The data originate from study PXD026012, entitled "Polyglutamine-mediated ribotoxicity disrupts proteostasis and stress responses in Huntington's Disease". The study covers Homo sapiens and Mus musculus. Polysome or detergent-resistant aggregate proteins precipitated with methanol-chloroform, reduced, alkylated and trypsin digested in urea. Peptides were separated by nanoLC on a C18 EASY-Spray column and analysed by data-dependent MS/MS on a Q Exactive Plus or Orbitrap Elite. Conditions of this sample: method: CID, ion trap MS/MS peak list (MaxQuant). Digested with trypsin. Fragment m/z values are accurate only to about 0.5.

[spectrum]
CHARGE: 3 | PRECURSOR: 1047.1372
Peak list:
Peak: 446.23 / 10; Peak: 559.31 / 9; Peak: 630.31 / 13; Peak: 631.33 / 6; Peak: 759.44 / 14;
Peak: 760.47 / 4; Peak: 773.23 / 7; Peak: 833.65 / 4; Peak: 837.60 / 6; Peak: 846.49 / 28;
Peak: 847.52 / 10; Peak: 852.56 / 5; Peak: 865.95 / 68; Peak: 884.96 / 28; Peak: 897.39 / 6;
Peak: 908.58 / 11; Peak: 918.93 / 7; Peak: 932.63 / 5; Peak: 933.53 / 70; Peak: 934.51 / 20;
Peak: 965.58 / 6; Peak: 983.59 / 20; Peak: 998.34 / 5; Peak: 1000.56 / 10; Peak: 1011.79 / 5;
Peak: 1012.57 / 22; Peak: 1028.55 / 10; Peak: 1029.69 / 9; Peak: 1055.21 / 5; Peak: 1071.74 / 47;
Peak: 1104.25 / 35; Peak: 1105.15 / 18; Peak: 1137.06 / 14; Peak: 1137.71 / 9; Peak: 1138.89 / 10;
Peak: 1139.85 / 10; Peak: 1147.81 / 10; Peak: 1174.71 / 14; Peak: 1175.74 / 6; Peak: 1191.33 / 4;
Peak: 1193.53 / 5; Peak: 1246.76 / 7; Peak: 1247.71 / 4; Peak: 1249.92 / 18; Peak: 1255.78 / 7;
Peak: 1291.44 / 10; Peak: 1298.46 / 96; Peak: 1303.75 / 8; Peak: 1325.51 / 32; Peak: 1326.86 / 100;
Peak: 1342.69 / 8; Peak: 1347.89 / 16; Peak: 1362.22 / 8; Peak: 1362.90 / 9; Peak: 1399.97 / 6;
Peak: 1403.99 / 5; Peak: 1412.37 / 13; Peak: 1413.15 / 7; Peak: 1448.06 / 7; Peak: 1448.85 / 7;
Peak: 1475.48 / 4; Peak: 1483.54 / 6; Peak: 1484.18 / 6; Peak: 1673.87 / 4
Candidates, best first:
- VDEFPLC[Carbamidomethyl]GHM[Carbamidomethyl]VSDEYEQLSSEALEAAR - 20%
- VDEFPLC[Carbamidomethyl]GH[Carbamidomethyl]MVSDEYEQLSSEALEAAR - 15%
- [Carbamidomethyl]-VDEFPLC[Carbamidomethyl]GHMVSDEYEQLSSEALEAAR - 10%
- VDE[Carbamidomethyl]FPLC[Carbamidomethyl]GHMVSDEYEQLSSEALEAAR - 5%
Positional isomers that this scan does not fully resolve.
Measured neutral mass: 3138.390 Da
Identified fragments, assuming the first:
446.23,y4
559.31,y5
630.31,y6
759.44,y7
846.49,y8
933.53,y9
1174.71,y11
1303.75,y12
1139.85,y20++
1325.51,y23++
1342.69,b11
1673.87,b14
837.60,b14++
918.93,b15++
983.59,b16++
1104.25,b18++
1147.81,b19++
1191.33,b20++
1255.78,b21++
1291.44,b22++
1347.89,b23++
1412.37,b24++
1028.55,y10-H2O
1448.85,y13-H2O
1246.76,b21-H2O++
631.33,y6 isotope
760.47,y7 isotope
847.52,y8 isotope
934.51,y9 isotope
1175.74,y11 isotope